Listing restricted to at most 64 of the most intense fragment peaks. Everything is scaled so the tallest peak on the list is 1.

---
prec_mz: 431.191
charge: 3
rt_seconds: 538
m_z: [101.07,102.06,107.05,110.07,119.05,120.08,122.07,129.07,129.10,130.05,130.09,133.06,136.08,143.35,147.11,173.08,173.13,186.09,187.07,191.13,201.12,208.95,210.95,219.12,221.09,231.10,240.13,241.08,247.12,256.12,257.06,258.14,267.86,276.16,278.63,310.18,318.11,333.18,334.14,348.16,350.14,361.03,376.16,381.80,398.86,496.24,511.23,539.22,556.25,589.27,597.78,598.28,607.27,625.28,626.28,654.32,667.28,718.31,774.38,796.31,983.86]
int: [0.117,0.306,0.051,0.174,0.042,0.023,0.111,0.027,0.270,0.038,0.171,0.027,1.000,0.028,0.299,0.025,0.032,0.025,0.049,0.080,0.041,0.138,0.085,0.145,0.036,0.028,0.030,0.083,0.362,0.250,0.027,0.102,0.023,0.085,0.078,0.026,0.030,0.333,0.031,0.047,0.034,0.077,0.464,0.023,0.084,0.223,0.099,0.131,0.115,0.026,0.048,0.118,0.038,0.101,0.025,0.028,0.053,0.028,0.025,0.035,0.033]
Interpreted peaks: y1 147.11, y2 276.16, y3 333.18, y4 496.24, y5 625.28, b5 667.28, b6 796.31, y1-H2O 129.10, y1-NH3 130.09, y2-H2O 258.14, y5-H2O 607.27, int EYG 350.14, immonium Q 101.07, immonium E 102.06, immonium Y 136.08
Interpretation: PYDYQEYGEK
Confidence in the match: probable, 90%
Explained intensity: 47%
Backbone bonds with an ion: 5 of 9
Organism: Homo sapiens

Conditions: The sample was taken from Homo sapiens. Sample details: method: Q Exactive, LC-MS/MS. Proteolysis was carried out with trypsin. Fragmentation by HCD.